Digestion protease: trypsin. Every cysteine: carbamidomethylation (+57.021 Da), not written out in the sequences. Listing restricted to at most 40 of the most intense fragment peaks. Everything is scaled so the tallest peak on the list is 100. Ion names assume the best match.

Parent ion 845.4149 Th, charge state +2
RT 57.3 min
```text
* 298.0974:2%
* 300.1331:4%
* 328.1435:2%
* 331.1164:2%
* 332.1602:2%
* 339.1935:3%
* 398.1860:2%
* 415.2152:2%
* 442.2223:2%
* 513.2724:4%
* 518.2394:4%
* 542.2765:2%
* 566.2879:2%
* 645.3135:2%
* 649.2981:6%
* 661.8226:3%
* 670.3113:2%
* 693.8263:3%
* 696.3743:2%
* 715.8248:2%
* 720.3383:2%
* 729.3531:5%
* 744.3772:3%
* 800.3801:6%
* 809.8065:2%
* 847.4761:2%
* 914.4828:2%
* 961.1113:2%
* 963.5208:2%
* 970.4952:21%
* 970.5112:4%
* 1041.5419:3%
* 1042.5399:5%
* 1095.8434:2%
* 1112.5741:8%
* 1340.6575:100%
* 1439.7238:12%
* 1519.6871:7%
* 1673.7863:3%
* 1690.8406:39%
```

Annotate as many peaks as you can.
y5 566.2879
y6 +Y 729.3531
y7 +A 800.3801
y9 +GL 970.4952
y10 +A 1041.5419
y11 +A 1112.5741
y13 +PM 1340.6575
y14 +V 1439.7238
b6 649.2981
b7 +A 720.3383
b3-H2O 332.1602

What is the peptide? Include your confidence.
YSVPMAAGLAYNYAAK
Posterior probability: 99%
Other contenders: nothing close

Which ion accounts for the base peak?
The signal at m/z 1340.6575 corresponds to y13, namely the last 13 residues (PMAAGLAYNYAAK), charge 1+.